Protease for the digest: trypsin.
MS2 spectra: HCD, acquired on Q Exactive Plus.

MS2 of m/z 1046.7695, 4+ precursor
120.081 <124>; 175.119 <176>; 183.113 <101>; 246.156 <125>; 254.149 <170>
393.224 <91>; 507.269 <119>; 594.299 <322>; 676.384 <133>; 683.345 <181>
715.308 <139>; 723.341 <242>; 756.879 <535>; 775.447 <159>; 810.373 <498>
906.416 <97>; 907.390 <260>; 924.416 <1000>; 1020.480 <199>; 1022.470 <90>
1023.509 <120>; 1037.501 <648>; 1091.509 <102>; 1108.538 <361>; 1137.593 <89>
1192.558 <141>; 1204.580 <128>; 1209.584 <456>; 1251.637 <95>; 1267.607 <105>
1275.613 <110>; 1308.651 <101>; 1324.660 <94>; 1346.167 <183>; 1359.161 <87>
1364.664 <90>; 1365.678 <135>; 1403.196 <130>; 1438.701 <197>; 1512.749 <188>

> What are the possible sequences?
1) AALPSHVVTM[Oxidation]LDNFPTNLHPM[Oxidation]SQLSAAVTALNSESNFAR (confidence 99%)

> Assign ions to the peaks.
imm(F) at 120.081 | y1 at 175.119 | y2 at 246.156 | y3 at 393.224 | y4 at 507.269 | y5 at 594.299 | b13^2+ at 683.345 | y6 at 723.341 | b14^2+ at 756.879 | b8 at 775.447 | y7 at 810.373 | y8-NH3 at 907.390 | y8 at 924.416 | y9-NH3 at 1020.480 | y9 at 1037.501 | y10-NH3 at 1091.509 | y10 at 1108.538 | y11-NH3 at 1192.558 | y11 at 1209.584 | b12 at 1251.637 | b23^2+ at 1267.607 | y12 at 1308.651 | b25-NH3^2+ at 1359.161 | b13 at 1365.678 | b26^2+ at 1403.196 | b27^2+ at 1438.701 | b14 at 1512.749